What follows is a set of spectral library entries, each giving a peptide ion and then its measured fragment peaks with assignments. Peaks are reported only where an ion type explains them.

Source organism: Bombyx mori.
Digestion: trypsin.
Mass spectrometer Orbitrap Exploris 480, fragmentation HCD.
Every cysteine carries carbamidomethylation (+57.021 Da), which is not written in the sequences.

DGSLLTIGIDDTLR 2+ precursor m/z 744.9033
158.094=5% y1-NH3
173.057=7% b2
173.130=5% int(SL-CO)
175.120=24% y1
187.145=14% int(LT-CO)
197.130=9% int(LT-H2O)
199.181=7% int(LL-CO)
201.124=10% int(SL)
215.140=13% int(LT)
227.176=7% int(LL)
229.119=6% int(ID)
232.095=8% a3
242.079=28% b3-H2O
260.089=48% b3
272.163=5% int(TIG)
286.140=4% int(GID)
345.180=8% a4
355.164=27% b4-H2O
373.174=17% b4
486.254=7% b5
569.295=15% b6-H2O
587.306=6% b6
619.307=13% y5
732.387=16% y6
772.392=4% y7-NH3
789.415=100% y7
902.501=50% y8
986.527=4% y9-NH3
1003.548=96% y9
1098.620=5% y10-H2O
1116.634=40% y10
1229.723=4% y11
ID confidence: 0.99

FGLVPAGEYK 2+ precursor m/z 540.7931
120.082=94% F immonium
129.103=61% y1-H2O
130.087=16% y1-NH3
136.077=45% Y immonium
147.114=33% y1
177.104=8% a2
205.099=42% b2
226.120=9% int(PAG)
258.111=3% int(AGE)
310.178=16% y2
318.184=44% b3
332.671=8% y6++
355.164=29% int(PAGE)
439.221=4% y3
496.243=12% y4
518.229=12% int(PAGEY)
567.280=10% y5
664.335=100% y6
763.405=15% y7
933.515=9% y9
ID confidence: 0.99

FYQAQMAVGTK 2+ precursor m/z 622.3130
129.103=18% y1-H2O
130.087=9% y1-NH3
136.077=100% Y immonium
147.114=18% y1
248.162=6% y2
283.146=70% a2
305.184=25% y3
311.139=24% b2
328.166=5% int(QAQ)
402.181=7% int(AQMA)
404.253=19% y4
439.197=7% b3
458.244=9% y9-H2O++
475.290=15% y5
510.237=5% b4
606.328=17% y6
613.313=3% precursor-H2O++
716.374=3% y7-H2O
717.369=9% y7-NH3
734.392=13% y7
788.409=3% y8-NH3
805.430=41% y8
915.485=5% y9-H2O
916.465=20% y9-NH3
933.490=25% y9
ID confidence: 0.99

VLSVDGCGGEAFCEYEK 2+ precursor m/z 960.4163
159.114=50% int(SV-CO)
169.099=4% int(SV-H2O)
173.130=4% int(LS-CO)
185.166=100% a2
187.109=23% int(SV)
201.124=16% int(LS)
213.161=84% b2
215.104=7% int(VD)
218.061=6% int(GC)
258.146=14% y2-H2O
272.127=6% int(VDG)
276.158=13% y2
282.183=73% b3-H2O
290.083=7% int(CE)
293.117=5% int(EY)
300.194=49% b3
302.137=21% int(SVD)
333.088=8% int(DGC)
359.160=5% int(SVDG)
381.256=14% b4-H2O
415.225=9% int(LSVD)
437.156=4% int(FCE)
439.221=28% y3
453.149=5% int(CEY)
514.293=6% b5
550.256=6% y4-H2O
568.265=22% y4
582.192=4% int(CEYE)
728.294=49% y5
875.367=43% y6
946.405=43% y7
1075.442=14% y8
1132.470=29% y9
1189.492=74% y10
1349.527=23% y11
1406.547=59% y12
1521.573=68% y13
1620.652=12% y14
1707.685=28% y15
ID confidence: 0.99